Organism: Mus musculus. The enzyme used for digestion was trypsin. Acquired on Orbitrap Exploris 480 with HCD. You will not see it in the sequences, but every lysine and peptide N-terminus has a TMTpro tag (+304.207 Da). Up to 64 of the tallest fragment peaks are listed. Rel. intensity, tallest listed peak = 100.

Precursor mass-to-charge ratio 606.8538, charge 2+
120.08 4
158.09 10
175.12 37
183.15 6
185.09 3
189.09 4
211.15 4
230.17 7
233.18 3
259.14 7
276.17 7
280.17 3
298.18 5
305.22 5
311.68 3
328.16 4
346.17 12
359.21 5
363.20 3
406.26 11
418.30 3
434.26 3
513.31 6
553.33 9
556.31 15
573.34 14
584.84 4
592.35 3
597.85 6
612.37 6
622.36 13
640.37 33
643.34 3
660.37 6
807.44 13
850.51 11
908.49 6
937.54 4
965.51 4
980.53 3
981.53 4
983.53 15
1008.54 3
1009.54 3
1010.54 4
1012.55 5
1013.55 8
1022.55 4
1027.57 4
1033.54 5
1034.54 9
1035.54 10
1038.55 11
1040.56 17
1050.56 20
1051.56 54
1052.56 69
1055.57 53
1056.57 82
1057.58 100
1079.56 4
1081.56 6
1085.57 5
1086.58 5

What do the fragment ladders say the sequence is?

The precursor ion (m/z 606.8538, charge 2+) has a neutral mass of 1211.693 Da.

y ladder, read from the C-terminal end, beginning with water plus a proton (19.018):
y1 175.12: +156.10 = R
y2 276.17: +101.05 = T
y3 363.20: +87.03 = S
y5 573.34: +210.14 = a gap that may be L/I + P (this step gives no order)
y6 660.37: +87.03 = S
y7 807.44: +147.07 = F
From the last y ion to the whole peptide (MH+): 405.26 = T with the terminal +304.21

Stepping through the b ions from the N-terminus, beginning from a proton (1.007):
b1 406.26: +405.25 = T with the terminal +304.21
b2 553.33: +147.07 = F
b3 640.37: +87.04 = S
b5 850.51: +210.14 = a gap that may be L/I + P (this step gives no order)
b6 937.54: +87.03 = S
Last b ion to whole peptide (MH+, less water): 257.15 = a gap that may be R + T (this step gives no order)

Result: TFS[gap 210.14]STR, incomplete where a mass is shown.

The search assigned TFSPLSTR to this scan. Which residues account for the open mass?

PL accounts for the 210.14 gap (calc. 210.137).
Its calculated mass is 1211.683 Da, and the precursor gives 1211.693.

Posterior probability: 0.99
Fragment matches:
175.12,y1
640.37,b3
556.31,y5-NH3
573.34,y5
807.44,y7
622.36,b3-H2O
346.17,y3-NH3
406.26,b1
850.51,b5
158.09,y1-NH3
553.33,b2
276.17,y2
259.14,y2-NH3
660.37,y6
612.37,a3
597.85,prec-H2O^2
305.22,tag ion
298.18,SPL internal
937.54,b6
120.08,immonium F
280.17,SPL-H2O internal
643.34,y6-NH3
363.20,y3